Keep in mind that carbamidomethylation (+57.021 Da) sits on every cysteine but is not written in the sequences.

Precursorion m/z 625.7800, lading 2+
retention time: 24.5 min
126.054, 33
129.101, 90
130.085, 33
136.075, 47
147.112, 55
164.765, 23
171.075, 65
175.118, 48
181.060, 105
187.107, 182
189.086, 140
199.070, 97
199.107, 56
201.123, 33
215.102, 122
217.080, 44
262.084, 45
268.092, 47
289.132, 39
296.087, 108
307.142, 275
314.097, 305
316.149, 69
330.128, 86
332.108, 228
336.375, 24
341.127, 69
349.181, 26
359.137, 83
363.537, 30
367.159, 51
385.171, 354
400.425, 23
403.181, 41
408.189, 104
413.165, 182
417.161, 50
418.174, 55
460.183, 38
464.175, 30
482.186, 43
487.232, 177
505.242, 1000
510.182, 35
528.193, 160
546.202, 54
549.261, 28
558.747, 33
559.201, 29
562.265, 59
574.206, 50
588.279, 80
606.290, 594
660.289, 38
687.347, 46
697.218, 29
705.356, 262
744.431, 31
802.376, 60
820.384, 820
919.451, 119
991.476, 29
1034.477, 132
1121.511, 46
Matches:
#1 ESDVDVTPTCK (prob. 99%)
Modified residues: only the fixed ones; Monoisotopic mass: 1249.5496 Da; Explained intensity: 80%; Taxon: Flavobacterium johnsoniae; Order not fixed by the main ion series: none
Fragment assignments: [(129.101, "y1-H2O"), (130.085, "y1-NH3"), (147.112, "y1"), (187.107, "internal-DV-CO"), (189.086, "a2"), (199.070, "b2-H2O"), (199.107, "internal-TP"), (201.123, "internal-VT"), (215.102, "internal-DV"), (217.080, "b2"), (262.084, "internal-TC"), (289.132, "y2-H2O"), (307.142, "y2"), (314.097, "b3-H2O"), (316.149, "internal-DVT"), (330.128, "internal-DVD"), (332.108, "b3"), (341.127, "internal-PTC-H2O"), (359.137, "internal-PTC"), (408.189, "y3"), (413.165, "b4-H2O"), (417.161, "internal-SDVD"), (460.183, "internal-TPTC"), (487.232, "y4-H2O"), (505.242, "y4"), (528.193, "b5-H2O"), (546.202, "b5"), (588.279, "y5-H2O"), (606.290, "y5"), (687.347, "y6-H2O"), (705.356, "y6"), (802.376, "y7-H2O"), (820.384, "y7"), (919.451, "y8"), (1034.477, "y9"), (1121.511, "y10")]

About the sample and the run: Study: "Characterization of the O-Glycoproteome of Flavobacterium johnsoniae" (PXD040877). Species: Flavobacterium johnsoniae UW101. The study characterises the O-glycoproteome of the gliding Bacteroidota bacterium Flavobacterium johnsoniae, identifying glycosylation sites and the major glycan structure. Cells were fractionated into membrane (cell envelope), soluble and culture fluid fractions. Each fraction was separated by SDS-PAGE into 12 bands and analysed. Recorded for this sample: strain: UW101; extract: SDS-PAGE gel bands, trypsin digest. Protein cleavage by trypsin. Data acquired on Orbitrap Fusion Lumos.